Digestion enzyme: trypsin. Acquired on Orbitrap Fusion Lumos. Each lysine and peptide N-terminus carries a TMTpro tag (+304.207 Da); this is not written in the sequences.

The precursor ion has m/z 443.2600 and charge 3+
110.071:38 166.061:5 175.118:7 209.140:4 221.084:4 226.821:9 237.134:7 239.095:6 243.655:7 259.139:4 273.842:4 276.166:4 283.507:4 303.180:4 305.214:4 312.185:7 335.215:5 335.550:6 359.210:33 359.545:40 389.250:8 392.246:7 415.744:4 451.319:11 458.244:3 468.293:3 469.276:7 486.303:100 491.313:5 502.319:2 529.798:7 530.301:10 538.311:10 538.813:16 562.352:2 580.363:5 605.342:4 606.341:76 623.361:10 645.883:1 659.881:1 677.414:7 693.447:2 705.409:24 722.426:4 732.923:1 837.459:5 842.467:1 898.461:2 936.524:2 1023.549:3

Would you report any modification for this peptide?
No modifications to list.

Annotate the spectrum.
110.071 imm. H; 175.118 y1; 209.140 int(VH-CO); 237.134 int(VH); 243.655 y4²⁺; 259.139 y2-NH3; 276.166 y2; 303.180 y5-H2O²⁺; 305.214 whole tag; 312.185 y5²⁺; 389.250 y3; 392.246 b1; 468.293 y4-H2O; 469.276 y4-NH3; 486.303 y4; 491.313 b2; 606.341 b3; 623.361 y5; 677.414 a4; 705.409 b4; 722.426 y6; 837.459 y7; 842.467 b5; 936.524 y8

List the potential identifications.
{"SVDVHPLTR": "very strong, 99%"}

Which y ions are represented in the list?
y1, y2, y3, y4, y5, y6, y7 and y8.

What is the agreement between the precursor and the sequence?
We calculate m/z 443.2600, so the error is +0.1 ppm.

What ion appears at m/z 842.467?
The ion b5 accounts for m/z 842.467: the first 5 residues (SVDVH), charge 1+.